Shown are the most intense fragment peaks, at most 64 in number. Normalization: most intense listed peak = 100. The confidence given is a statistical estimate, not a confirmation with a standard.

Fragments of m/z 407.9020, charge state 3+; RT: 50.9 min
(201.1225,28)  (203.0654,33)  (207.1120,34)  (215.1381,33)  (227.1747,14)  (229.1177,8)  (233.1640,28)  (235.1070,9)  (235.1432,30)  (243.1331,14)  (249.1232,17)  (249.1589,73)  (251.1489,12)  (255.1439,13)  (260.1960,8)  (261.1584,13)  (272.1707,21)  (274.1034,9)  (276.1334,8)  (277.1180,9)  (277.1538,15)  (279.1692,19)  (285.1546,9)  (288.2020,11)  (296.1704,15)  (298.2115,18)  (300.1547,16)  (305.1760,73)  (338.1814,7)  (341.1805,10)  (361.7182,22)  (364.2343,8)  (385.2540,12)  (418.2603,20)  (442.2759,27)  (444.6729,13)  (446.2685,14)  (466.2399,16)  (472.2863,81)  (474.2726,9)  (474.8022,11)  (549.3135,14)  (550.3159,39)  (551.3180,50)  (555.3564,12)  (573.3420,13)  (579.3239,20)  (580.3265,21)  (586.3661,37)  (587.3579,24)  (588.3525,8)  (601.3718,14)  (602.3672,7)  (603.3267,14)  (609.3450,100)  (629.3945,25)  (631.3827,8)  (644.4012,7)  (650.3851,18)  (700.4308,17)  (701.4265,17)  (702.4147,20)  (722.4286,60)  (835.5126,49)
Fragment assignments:
272.1707 y2 +PR
385.2540 y3 +L
472.2863 y4 +S
609.3450 y5 +H
305.1760 y5++
722.4286 y6 +L
361.7182 y6++
835.5126 y7 +L
418.2603 y7++
474.8022 y8++ +I
203.0654 b2 +SD
274.1034 b3 +A
255.1439 y2-NH3
296.1704 y5-H2O++
298.2115 AIL internal
300.1547 DAI internal
338.1814 LHS internal
364.2343 LLH internal
Best hit: SDAILLHSLPR
How sure: very high
Mods: none; Molecular formula: C54H92N16O16; Share of listed intensity explained: 40%; Cleavages seen: 8 of 10; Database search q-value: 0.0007; Neutral mass: 1220.684 Da; Stretches of unproven order: S1-D2, P10-R11

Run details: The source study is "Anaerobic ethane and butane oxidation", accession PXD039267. The sample: organism: enrichment culture dominated by Candidatus Alkanivorans nitratireducens; material: enrichment culture cells; treatment: butane and nitrate; time: Phase 2 (nitrite reduction after nitrate depletion); setting: anaerobic bioreactor. Proteins were digested with trypsin. How were the spectra acquired? On Q Exactive, using HCD.